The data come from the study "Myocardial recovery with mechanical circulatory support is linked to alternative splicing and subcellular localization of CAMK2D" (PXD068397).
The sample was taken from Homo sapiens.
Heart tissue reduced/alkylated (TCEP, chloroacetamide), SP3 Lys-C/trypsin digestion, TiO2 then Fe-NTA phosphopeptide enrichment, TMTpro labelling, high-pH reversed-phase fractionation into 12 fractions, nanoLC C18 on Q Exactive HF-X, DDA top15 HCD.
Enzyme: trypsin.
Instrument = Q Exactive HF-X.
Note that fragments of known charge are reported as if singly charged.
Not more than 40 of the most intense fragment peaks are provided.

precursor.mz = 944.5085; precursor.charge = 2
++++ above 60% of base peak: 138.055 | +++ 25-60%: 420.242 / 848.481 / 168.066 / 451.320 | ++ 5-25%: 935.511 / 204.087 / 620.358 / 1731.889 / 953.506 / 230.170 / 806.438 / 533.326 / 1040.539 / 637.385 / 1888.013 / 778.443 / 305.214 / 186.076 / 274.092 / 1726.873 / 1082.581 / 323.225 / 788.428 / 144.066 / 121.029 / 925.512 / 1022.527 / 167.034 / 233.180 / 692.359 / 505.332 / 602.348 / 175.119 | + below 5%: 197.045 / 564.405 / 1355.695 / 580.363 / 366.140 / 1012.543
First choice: [+304.2071]-DISWFSPNGEK[+304.2071]
Conf.: 0.99
Modifications: a TMTpro tag on the N-terminus and a TMTpro tag on K11; Elemental formula: C74[13C]14H132N16[15N]4O25; Protein match: Neural cell adhesion molecule 1 (NCAM1, P13591); Residues: 51-61; Protein's organism: Homo sapiens; Order not shown by the fragments: P7-N8
Explained peaks: 305.21 tag ion, 420.24 b1, 451.32 y1, 505.33 a2, 533.33 b2, 580.36 y2, 602.35 b3-H2O, 620.36 b3, 637.39 y3, 778.44 a4, 788.43 b4-H2O, 806.44 b4, 848.48 y5, 925.51 a5, 935.51 y6, 953.51 b5, 1012.54 a6, 1022.53 b6-H2O, 1040.54 b6, 1082.58 y7, 1355.70 y9, 1888.01 precursor